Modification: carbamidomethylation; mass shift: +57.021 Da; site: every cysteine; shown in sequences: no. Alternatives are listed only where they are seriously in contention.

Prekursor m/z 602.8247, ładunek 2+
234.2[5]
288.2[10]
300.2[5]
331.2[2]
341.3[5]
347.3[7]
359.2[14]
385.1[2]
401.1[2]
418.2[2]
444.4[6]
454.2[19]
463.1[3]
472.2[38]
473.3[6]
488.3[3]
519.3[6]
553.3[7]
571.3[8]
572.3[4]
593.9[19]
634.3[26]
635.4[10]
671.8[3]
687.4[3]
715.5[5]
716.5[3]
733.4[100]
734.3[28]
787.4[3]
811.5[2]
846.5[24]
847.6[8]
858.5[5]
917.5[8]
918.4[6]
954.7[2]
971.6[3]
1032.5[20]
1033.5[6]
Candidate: TADAIVDTALSK, 0.99
Mods: none
Molecular formula: C51H89N13O20
Share of listed intensity explained: 93%
Bonds covered: 9 of 11
Observed mass: 1203.635 Da
Labelled peaks: y2 = 234.2, b3 = 288.2, a4 = 331.2, y3 = 347.3, b4 = 359.2, y4 = 418.2, a5 = 444.4, b5-H2O = 454.2, b5 = 472.2, b5 13C = 473.3, y5 = 519.3, b6-H2O = 553.3, b6 = 571.3, b6 13C = 572.3, precursor-H2O^2 = 593.9, y6 = 634.3, y6 13C = 635.4, y7-H2O = 715.5, y7-H2O 13C = 716.5, y7 = 733.4, y7 13C = 734.3, b8 = 787.4, y8 = 846.5, y8 13C = 847.6, b9 = 858.5, y9 = 917.5, y9 13C = 918.4, b10 = 971.6, y10 = 1032.5, y10 13C = 1033.5

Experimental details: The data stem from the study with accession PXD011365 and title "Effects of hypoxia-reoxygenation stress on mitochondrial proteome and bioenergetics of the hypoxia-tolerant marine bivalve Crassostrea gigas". Taxon: Magallana gigas. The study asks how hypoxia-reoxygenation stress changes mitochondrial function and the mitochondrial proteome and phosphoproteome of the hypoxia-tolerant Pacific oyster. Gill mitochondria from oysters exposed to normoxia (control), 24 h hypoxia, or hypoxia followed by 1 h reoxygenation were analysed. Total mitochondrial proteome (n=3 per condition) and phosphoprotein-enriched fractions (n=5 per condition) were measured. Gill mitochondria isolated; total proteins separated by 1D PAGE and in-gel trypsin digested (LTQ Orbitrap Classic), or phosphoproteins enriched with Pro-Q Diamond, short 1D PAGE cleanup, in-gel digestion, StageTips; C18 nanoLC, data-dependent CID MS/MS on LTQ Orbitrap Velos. The sample: material: gill mitochondria; extract: phosphoprotein-enriched mitochondrial proteins. Protease used: trypsin. Fragment tolerance: 0.5 m/z.